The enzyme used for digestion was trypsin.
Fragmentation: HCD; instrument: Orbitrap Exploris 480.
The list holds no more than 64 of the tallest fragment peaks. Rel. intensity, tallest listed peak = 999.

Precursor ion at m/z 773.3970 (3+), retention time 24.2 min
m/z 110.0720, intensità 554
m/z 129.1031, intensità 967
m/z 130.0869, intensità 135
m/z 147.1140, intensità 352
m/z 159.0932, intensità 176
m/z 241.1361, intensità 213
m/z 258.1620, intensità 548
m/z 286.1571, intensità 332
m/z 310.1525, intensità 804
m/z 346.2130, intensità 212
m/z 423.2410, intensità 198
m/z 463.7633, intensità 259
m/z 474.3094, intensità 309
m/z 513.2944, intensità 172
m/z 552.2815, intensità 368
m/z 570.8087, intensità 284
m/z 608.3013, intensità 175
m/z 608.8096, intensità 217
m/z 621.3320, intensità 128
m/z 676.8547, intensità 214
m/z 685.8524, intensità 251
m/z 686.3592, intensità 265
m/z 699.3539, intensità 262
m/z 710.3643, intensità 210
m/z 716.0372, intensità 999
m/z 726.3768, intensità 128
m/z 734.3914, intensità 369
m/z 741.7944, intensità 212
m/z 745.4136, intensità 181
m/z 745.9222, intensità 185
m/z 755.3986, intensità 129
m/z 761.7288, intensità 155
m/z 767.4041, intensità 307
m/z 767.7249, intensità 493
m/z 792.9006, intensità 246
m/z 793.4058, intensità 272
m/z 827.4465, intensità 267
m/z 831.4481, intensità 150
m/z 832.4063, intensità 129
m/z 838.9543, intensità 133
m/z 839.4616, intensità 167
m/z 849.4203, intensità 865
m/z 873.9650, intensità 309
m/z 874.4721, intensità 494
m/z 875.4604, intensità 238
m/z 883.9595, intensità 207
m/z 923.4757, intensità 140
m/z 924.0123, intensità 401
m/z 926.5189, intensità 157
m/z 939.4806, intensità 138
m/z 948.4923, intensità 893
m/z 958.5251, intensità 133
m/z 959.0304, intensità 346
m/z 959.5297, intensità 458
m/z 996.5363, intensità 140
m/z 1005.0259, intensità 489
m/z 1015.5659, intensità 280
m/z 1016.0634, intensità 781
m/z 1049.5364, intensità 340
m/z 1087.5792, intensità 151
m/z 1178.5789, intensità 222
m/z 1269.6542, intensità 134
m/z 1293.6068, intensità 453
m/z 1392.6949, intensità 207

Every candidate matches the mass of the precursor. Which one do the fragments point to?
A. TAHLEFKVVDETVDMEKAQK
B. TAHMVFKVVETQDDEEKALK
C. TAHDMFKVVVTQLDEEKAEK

Answer: A (TAHLEFKVVDETVDMEKAQK). Matched b and y ions stand at 24 for A, 5 for B and 4 for C.

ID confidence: secure
Labelled peaks:
ion	m/z
imm(H)	110.07
y1-H2O+	129.10
y1-NH3+	130.09
y1+	147.11
b3+	310.15
y3+	346.21
b4+	423.24
b8++	463.76
y4+	474.31
b9++	513.29
b5+	552.28
b10++	570.81
b12-H2O++	676.85
b12++	685.85
b12++ M+1	686.36
b6+	699.35
y18+++	716.04
b13-H2O++	726.38
y6+	734.39
prec-H2O+++	767.40
prec-NH3+++	767.72
b14++	792.90
b14++ M+1	793.41
b7+	827.45
y7+	849.42
y15++	883.96
b8+	926.52
y16-H2O++	939.48
y8+	948.49
y17++	1005.03
y9+	1049.54
y10+	1178.58
b11+	1269.65
y11+	1293.61
y12+	1392.69